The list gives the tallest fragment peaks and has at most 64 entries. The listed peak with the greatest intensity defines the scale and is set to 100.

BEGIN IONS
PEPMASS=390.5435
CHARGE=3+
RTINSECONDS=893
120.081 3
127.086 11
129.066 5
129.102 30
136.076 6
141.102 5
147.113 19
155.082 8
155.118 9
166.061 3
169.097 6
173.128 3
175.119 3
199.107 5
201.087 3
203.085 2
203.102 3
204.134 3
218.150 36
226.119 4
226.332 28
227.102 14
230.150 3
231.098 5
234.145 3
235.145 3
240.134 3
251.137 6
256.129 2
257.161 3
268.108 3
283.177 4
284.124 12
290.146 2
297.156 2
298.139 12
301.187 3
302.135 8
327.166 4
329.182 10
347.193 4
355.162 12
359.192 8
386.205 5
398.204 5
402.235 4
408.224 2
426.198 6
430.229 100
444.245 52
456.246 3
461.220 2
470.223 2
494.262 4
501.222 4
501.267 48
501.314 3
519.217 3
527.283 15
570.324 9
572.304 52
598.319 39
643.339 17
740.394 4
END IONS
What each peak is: 430.229 (b4); 572.304 (y6); 444.245 (y4); 501.267 (y5); 598.319 (b6); 218.150 (y2); 129.102 (y1-H2O); 147.113 (y1); 643.339 (y7); 527.283 (b5); 227.102 (internal PE); 284.124 (internal GPE); 355.162 (internal AGPE); 298.139 (internal EAP); 127.086 (internal GP-CO); 329.182 (y3-H2O); 570.324 (a6); 302.135 (internal TEA); 359.192 (b3); 155.082 (internal GP); 251.137 (y5^2+); 169.097 (internal AP); 141.102 (internal AP-CO); 129.066 (internal AG); 231.098 (internal TE); 199.107 (internal PE-CO); 402.235 (a4); 347.193 (y3); 740.394 (y8); 226.119 (internal AGP); 240.134 (internal APA); 201.087 (internal EA); 230.150 (b2); 203.102 (internal TE-CO); 297.156 (internal PAAG)
Candidates:
- KTEAPAAGPEAK | almost certain, 99%
PTMs: none; Calculated monoisotopic mass: 1168.6088 Da; Intensity explained: 82%; Bonds covered: 10 of 11; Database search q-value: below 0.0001; Source protein: Brain acid soluble protein 1 (Basp1, Q05175); Taxon: Rattus norvegicus; Observed mass: 1168.609 Da

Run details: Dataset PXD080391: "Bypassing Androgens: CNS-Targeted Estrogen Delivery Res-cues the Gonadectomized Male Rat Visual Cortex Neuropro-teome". The material is from Rattus norvegicus. Conditions of this sample: strain: Brown Norway; material: visual cortex. The enzyme used for digestion was trypsin. Instrument of acquisition: Orbitrap Exploris 480.